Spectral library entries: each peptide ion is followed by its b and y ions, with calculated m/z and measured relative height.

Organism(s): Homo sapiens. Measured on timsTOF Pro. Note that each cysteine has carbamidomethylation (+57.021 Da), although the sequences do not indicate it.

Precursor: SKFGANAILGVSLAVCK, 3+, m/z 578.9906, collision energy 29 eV
* (406.212) 100.0 (y3)
* (477.249) 11.4 (y4)
* (480.269) 57.0 (b10(2+))
* (529.803) 88.6 (b11(2+))
* (605.304) 27.9 (b6)
* (665.380) 25.3 (b14(2+))
* (676.341) 12.7 (b7)
* (677.365) 39.2 (y6)
* (902.509) 54.4 (b9)

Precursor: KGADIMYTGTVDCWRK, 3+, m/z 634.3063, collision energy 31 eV
* (303.214) 54.9 (y2)
* (325.166) 100.0 (y4(2+))
* (372.188) 66.4 (b4)
* (432.213) 44.2 (y6(2+))
* (469.226) 48.7 (b9(2+))
* (482.737) 38.1 (y7(2+))
* (485.272) 38.1 (b5)
* (489.293) 45.1 (y3)
* (511.248) 40.7 (y8(2+))
* (519.750) 54.0 (b10(2+))
* (561.772) 45.1 (y9(2+))
* (616.312) 49.6 (b6)
* (626.798) 38.9 (b12(2+))
* (643.303) 19.5 (y10(2+))
* (649.324) 72.6 (y4)
* (708.824) 41.6 (y11(2+))
* (764.351) 58.4 (y5)
* (765.366) 34.5 (y12(2+))
* (779.376) 51.3 (b7)
* (822.879) 39.8 (y13(2+))
* (863.419) 73.4 (y6)
* (877.903) 56.6 (b15(2+))
* (880.423) 54.0 (b8)
* (886.908) 16.8 (y15(2+))
* (937.445) 38.9 (b9)
* (964.467) 8.9 (y7)
* (1021.488) 33.6 (y8)
* (1038.492) 35.4 (b10)
* (1122.536) 37.2 (y9)
* (1285.599) 8.0 (y10)

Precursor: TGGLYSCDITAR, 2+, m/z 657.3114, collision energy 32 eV
* (216.098) 41.1 (b3)
* (246.156) 18.6 (y2)
* (329.182) 63.6 (b4)
* (347.204) 50.4 (y3)
* (460.288) 30.2 (y4)
* (492.245) 32.6 (b5)
* (575.315) 34.9 (y5)
* (579.277) 41.9 (b6)
* (735.345) 38.0 (y6)
* (822.377) 100.0 (y7)
* (854.335) 7.8 (b8)
* (967.419) 14.7 (b9)
* (985.441) 100.0 (y8)
* (1098.525) 45.7 (y9)
* (1155.546) 37.2 (y10)